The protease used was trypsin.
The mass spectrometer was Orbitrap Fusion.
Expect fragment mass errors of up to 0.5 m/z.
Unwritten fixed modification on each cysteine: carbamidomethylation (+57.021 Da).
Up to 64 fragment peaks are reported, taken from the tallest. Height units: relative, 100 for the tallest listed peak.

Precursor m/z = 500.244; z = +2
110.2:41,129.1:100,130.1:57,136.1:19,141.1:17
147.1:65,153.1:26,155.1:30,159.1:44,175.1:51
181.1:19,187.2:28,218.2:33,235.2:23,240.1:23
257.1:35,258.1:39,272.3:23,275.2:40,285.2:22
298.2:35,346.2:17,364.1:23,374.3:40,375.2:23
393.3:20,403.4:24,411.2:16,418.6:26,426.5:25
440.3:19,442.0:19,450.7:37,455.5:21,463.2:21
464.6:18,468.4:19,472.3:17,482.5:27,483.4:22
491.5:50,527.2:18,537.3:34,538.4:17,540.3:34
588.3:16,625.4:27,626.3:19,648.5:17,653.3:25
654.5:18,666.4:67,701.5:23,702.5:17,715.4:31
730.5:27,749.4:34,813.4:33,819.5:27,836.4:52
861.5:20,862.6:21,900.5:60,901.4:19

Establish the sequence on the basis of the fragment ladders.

The neutral mass is 998.473 Da for the 2+ precursor at m/z 500.244.

We read the y series from the C-terminus, starting from water plus a proton (19.018):
y1 147.1: +128.1 = K/Q
y2 275.2: +128.1 = K/Q
y3 374.3: +99.1 = V
y4 537.3: +163.0 = Y
y5 666.4: +129.1 = E
y6 813.4: +147.0 = tentatively F, or M(+15.99)
y7 900.5: +87.1 = S
The gap from the last y ion to the whole peptide (MH+) is 99.0, which corresponds to V

b ladder from the N-terminus, baseline proton = 1.007:
b ion 187.2: +186.2 = a gap (could be W, or A + D, or E + G, or S + V, in either order)
b ion 463.2: +276.0 = a gap (could be E + F, or E + M(+15.99), or L/I + Y, in either order)

Sequence with mass gaps: VS[147.0]EYV(K/Q)(K/Q).

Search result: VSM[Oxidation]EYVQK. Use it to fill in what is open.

M[Oxidation] accounts for the 147.0 gap (calc. 147.035).
Whole peptide: calculated 998.474 Da, measured 998.473.

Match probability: 99%
Fragment ions: 129.1 = y1-H2O, 666.4 = y5, 147.1 = y1, 900.5 = y7, 491.5 = precursor-H2O²⁺, 159.1 = a2, 275.2 = y2, 374.3 = y3, 450.7 = y7²⁺, 537.3 = y4, 813.4 = y6, 187.2 = b2, 463.2 = b4, 136.1 = Imm-Y, 901.4 = y7 M+1